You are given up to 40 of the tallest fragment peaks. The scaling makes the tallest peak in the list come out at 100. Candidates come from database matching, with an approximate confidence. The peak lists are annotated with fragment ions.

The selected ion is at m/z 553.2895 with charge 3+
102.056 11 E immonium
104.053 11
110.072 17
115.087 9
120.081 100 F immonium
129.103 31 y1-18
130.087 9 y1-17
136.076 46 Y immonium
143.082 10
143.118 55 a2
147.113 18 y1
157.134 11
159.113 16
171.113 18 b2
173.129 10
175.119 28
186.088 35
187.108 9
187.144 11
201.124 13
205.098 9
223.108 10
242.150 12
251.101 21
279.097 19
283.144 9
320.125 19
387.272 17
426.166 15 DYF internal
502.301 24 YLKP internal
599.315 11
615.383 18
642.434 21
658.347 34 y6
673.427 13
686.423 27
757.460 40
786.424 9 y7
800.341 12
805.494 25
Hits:
1) AVDYFYLKPLDGEK 70%
2) another sequence or form 30%
Precursor neutral mass: 1656.847 Da

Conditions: Proteolysis was carried out with trypsin. Acquisition was done on Q Exactive.